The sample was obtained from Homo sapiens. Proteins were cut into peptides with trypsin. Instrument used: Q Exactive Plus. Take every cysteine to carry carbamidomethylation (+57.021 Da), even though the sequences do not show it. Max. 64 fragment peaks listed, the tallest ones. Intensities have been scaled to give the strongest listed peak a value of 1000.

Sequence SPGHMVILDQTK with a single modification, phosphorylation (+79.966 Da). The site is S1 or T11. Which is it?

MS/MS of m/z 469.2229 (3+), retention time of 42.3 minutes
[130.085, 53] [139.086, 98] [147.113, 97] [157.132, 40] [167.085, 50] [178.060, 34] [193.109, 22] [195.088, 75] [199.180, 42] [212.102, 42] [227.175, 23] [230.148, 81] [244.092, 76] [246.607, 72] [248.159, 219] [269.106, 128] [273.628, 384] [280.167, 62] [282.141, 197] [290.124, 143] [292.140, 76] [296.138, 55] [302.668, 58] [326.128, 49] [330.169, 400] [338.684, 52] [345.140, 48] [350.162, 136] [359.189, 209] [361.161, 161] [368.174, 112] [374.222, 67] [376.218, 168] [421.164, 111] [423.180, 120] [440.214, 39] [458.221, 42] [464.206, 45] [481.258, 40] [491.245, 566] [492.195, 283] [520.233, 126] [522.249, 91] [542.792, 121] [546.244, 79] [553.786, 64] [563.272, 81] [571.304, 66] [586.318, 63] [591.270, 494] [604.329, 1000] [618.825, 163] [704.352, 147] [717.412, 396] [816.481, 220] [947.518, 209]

The modified residue is S1: S[Phospho]PGHMVILDQTK. With the modification on S1 there is a fit to y4+ at 491.245, y5+ at 604.329 and y6+ at 717.412; with it on T11 there is not.

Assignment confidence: firm, 99%
Ions assigned: 130.085 -> y1-NH3+ | 147.113 -> y1+ | 195.088 -> internal-GH | 199.180 -> internal-IL-CO | 227.175 -> internal-IL | 230.148 -> y2-H2O+ | 244.092 -> internal-DQ | 246.607 -> b5-H3PO4++ | 248.159 -> y2+ | 269.106 -> internal-HM | 292.140 -> internal-PGH | 296.138 -> b6-H3PO4++ | 302.668 -> y5++ | 326.128 -> internal-GHM | 345.140 -> internal-DQT | 359.189 -> y3-NH3+ | 361.161 -> b4-H3PO4+ | 368.174 -> internal-HMV | 376.218 -> y3+ | 423.180 -> internal-PGHM | 458.221 -> internal-LDQT | 481.258 -> internal-HMVI | 491.245 -> y4+ | 522.249 -> internal-PGHMV | 542.792 -> y9++ | 571.304 -> y10++ | 586.318 -> y5-H2O+ | 591.270 -> b6-H3PO4+ | 604.329 -> y5+ | 704.352 -> b7-H3PO4+ | 717.412 -> y6+ | 816.481 -> y7+ | 947.518 -> y8+